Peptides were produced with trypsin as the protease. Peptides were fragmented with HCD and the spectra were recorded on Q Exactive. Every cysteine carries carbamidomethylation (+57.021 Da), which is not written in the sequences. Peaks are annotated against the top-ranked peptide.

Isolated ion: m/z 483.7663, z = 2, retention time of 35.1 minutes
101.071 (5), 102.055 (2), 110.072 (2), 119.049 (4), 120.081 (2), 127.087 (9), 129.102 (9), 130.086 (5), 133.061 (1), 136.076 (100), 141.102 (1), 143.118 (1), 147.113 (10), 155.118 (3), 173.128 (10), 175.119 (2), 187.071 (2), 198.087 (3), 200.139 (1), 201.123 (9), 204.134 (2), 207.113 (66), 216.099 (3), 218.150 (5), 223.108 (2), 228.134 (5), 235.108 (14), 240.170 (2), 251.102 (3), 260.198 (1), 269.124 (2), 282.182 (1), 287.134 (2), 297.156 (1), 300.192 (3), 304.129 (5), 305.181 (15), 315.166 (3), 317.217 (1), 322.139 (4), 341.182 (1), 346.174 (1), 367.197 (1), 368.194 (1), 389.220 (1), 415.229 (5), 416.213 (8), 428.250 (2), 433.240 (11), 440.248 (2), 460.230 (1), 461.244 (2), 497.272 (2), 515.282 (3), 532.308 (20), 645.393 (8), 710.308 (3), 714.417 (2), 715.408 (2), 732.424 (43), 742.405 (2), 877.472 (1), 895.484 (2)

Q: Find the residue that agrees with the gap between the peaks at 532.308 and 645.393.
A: For a gap of 113.085, the match is leucine or isoleucine (L/I), with residue mass 113.084.

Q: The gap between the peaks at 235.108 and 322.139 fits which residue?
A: Difference 87.031, in line with serine (S) (residue mass 87.032).

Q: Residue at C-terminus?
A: Lysine [K].

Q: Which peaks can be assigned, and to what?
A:
immonium Q	101.071
y1-H2O	129.102
y1-NH3	130.086
immonium Y	136.076
y1	147.113
QS-H2O internal	198.087
y2-H2O	200.139
y2-NH3	201.123
a2	207.113
QS internal	216.099
y2	218.150
YS-CO internal	223.108
VQ internal	228.134
b2	235.108
YS internal	251.102
QSA-H2O internal	269.124
SLV-H2O internal	282.182
QSA internal	287.134
VQS-H2O internal	297.156
SLV internal	300.192
b3-H2O	304.129
y3	305.181
VQS internal	315.166
b3	322.139
y4-H2O	415.229
y4-NH3	416.213
SLVQ internal	428.250
y4	433.240
y5-NH3	515.282
y5	532.308
y6	645.393
y7-H2O	714.417
y7	732.424
y8-H2O	877.472
y8	895.484

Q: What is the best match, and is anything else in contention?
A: AYSLVQSAK [confident]